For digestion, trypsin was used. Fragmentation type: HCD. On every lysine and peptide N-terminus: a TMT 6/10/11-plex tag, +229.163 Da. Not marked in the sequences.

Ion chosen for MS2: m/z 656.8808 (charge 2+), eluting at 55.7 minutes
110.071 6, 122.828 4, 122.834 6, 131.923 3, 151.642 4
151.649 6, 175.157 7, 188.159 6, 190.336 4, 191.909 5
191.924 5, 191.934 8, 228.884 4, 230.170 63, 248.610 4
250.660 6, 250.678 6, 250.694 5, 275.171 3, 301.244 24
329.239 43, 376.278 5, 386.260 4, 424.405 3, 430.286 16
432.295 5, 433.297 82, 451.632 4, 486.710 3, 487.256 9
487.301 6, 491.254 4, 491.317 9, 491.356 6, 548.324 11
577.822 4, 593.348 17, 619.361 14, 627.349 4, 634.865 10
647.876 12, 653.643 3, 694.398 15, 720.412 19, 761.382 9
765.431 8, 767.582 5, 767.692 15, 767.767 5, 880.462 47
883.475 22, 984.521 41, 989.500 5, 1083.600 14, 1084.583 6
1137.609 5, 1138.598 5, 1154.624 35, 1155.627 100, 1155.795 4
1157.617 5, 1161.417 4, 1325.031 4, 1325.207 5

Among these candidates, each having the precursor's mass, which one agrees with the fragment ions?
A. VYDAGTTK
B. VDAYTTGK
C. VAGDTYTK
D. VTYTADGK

D fits best. b and y ions matched in the spectrum: 3 for A, 5 for B, 3 for C and 13 for D.

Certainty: 0.99
Peak labels: 376.278 y1; 433.297 y2; 548.324 y3; 619.361 y4; 720.412 y5; 883.475 y6; 984.521 y7; 329.239 b1; 430.286 b2; 593.348 b3; 694.398 b4; 765.431 b5; 880.462 b6; 301.244 a1; 647.876 precursor-H2O^2; 230.170 whole tag